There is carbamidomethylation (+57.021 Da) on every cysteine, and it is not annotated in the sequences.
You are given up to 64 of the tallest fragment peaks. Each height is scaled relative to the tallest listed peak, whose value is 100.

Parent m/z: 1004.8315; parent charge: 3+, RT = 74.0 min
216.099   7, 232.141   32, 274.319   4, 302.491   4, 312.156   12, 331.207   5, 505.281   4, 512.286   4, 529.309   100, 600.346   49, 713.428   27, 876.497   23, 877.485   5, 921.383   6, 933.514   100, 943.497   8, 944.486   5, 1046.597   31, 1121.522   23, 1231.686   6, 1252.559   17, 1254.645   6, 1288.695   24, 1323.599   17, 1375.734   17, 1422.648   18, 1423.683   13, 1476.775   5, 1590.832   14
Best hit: AKAAYDDADTVMAVNTSGGQIGYLAPTVGR (near certain, 99%)
Formula: C129H206N36O45S; Monoisotopic mass: 3011.4658 Da; Precursor error: +2.3 ppm; Cleavages seen: 18 of 29; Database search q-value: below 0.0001; Precursor neutral mass: 3011.473 Da
Peaks accounted for:
| m/z | ion |
|---|---|
| 216.099 | internal-NT |
| 232.141 | y2 |
| 331.207 | y3 |
| 505.281 | b5 |
| 512.286 | y5-NH3 |
| 529.309 | y5 |
| 600.346 | y6 |
| 713.428 | y7 |
| 876.497 | y8 |
| 921.383 | b9 |
| 933.514 | y9 |
| 1046.597 | y10 |
| 1121.522 | b11 |
| 1231.686 | y12 |
| 1252.559 | b12 |
| 1288.695 | y13 |
| 1323.599 | b13 |
| 1375.734 | y14 |
| 1422.648 | b14 |
| 1476.775 | y15 |
| 1590.832 | y16 |

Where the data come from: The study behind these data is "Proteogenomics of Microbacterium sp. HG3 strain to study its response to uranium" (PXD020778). Sample organism: Microbacterium sp. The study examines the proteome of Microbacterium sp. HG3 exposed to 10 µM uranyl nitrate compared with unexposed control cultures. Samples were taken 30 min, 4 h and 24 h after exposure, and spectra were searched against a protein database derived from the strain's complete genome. Conditions of this sample: strain: HG3. The proteins underwent trypsin digestion. What were the spectra measured on? Q Exactive HF.